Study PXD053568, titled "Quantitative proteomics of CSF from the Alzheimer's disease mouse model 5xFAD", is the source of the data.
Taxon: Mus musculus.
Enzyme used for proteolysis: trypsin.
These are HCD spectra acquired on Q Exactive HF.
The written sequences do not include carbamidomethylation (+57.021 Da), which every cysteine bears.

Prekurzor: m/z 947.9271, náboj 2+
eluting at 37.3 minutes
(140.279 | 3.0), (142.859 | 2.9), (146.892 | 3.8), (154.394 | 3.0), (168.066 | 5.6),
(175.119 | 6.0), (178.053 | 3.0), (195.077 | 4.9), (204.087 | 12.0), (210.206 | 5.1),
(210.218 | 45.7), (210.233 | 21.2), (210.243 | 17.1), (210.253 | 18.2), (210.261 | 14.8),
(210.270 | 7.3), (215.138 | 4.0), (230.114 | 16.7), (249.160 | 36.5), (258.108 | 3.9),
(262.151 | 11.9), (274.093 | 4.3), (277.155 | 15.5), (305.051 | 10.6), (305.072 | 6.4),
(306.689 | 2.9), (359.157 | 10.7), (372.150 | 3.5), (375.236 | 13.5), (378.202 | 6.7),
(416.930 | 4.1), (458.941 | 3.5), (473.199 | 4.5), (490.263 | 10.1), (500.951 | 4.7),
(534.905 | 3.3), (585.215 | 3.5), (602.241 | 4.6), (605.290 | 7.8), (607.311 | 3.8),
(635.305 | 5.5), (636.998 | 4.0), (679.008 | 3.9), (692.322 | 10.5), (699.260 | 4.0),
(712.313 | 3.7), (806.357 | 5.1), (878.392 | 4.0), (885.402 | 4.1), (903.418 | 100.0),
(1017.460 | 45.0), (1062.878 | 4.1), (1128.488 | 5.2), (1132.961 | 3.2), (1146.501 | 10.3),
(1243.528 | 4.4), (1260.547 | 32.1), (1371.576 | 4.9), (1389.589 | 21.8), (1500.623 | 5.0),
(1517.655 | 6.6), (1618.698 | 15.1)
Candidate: YITQENENPNSDDISR
Match confidence: very high, 99%
Calculated monoisotopic mass: 1893.8341 Da
Share of listed intensity explained: 64%
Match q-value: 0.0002
From protein: Follistatin-related protein 5 (Fstl5, Q8BFR2)
Protein positions: 160-175
Peak annotations: 175.119 y1, 262.151 y2, 375.236 y3, 490.263 y4, 605.290 y5, 692.322 y6, 903.418 y8, 1017.460 y9, 1146.501 y10, 1260.547 y11, 1389.589 y12, 1517.655 y13, 1618.698 y14, 277.155 b2, 378.202 b3, 635.305 b5, 878.392 b7, 885.402 y8-18, 1128.488 y10-18, 1243.528 y11-17, 1371.576 y12-18, 1500.623 y13-17, 249.160 a2, 607.311 a5, 215.138 int IT, 230.114 int TQ, 258.108 int QE, 359.157 int TQE, 372.150 int QEN, 473.199 int TQEN